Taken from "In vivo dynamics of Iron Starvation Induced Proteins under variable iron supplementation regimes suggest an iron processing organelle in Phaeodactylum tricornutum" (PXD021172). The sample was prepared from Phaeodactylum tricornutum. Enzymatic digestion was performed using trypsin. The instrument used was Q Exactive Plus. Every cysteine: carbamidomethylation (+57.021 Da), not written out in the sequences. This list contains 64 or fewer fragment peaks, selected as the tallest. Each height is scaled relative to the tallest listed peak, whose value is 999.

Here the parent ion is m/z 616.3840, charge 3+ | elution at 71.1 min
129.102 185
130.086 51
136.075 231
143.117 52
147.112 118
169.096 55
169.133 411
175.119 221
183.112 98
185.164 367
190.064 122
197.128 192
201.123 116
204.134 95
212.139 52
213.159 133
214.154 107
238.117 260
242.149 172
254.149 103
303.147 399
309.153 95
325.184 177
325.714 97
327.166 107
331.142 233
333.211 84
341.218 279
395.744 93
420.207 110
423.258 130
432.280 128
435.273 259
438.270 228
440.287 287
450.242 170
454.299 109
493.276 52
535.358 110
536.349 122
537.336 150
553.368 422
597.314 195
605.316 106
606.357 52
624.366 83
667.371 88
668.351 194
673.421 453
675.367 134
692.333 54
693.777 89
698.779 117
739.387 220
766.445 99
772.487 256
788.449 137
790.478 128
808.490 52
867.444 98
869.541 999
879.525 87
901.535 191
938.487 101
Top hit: QLVVIPASAVPVGALVSVK
Probability: 99%
Competing matches: none
Monoisotopic mass: 1846.1292 Da
Precursor error: +0.5 ppm
Share of listed intensity explained: 46%
Bond coverage: 12 of 18
Measured neutral mass: 1846.130 Da
Order taken from the database: Q1-L2, P6-S8, G13-L15, S17-V18
Marked peaks: 129.10 (y1-H2O), 130.09 (y1-NH3), 147.11 (y1), 214.15 (a2), 242.15 (b2), 254.15 (PVG internal), 325.18 (PVGA internal), 327.17 (PASA internal), 333.21 (y3), 341.22 (b3), 423.26 (b4-NH3), 432.28 (y4), 435.27 (y9 2+), 438.27 (PVGAL internal), 440.29 (b4), 535.36 (b5-H2O), 537.34 (PVGALV internal), 553.37 (b5), 673.42 (y7), 772.49 (y8), 790.48 (b8-H2O), 808.49 (b8), 869.54 (y9), 879.53 (b9)